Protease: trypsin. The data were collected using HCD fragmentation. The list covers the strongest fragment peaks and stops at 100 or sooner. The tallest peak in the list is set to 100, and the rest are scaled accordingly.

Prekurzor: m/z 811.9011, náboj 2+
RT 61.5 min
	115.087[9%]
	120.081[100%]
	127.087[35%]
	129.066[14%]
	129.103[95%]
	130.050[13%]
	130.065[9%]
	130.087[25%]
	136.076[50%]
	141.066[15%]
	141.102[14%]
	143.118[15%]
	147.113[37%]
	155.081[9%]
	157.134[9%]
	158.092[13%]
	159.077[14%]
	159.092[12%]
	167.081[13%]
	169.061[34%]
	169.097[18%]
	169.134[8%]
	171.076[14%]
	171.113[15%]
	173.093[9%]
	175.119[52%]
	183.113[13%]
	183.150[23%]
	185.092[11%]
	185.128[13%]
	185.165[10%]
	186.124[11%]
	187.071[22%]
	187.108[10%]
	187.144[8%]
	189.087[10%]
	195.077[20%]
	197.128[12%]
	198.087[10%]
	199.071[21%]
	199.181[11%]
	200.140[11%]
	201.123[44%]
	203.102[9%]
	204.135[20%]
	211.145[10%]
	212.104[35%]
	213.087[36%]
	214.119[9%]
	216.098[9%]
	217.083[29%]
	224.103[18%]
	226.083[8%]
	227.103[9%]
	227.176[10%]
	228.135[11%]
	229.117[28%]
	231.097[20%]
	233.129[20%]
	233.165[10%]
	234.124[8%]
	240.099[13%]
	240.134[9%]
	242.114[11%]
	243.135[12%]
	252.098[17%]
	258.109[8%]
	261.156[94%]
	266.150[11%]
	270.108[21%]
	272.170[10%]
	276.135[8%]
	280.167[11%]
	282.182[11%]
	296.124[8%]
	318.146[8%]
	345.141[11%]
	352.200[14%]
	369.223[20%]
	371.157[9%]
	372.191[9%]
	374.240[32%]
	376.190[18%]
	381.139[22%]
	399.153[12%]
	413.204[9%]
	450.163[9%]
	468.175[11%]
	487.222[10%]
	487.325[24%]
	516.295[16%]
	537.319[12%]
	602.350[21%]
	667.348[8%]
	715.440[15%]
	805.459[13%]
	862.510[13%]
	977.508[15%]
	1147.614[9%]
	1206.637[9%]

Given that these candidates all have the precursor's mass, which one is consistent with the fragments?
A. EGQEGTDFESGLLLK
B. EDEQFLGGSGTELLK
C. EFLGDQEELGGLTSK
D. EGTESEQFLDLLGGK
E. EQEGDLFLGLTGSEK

D
Matching the b and y ions to the spectrum gives 2 for A, 1 for B, 1 for C, 10 for D and 2 for E.

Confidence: firm, 99%
Identified fragments:
120.081  imm(F)
129.103  y1-H2O
261.156  y3
147.113  y1
169.061  b2-H2O
374.240  y4
130.087  y1-NH3
487.325  y5
187.071  b2
270.108  b3-H2O
602.350  y6
204.135  y2
376.190  internal FLD
715.440  y7
159.077  a2
862.510  y8
399.153  b4-H2O
186.124  y2-H2O
345.141  internal SEQ
228.135  internal LGG
187.108  y2-NH3
1206.637  y11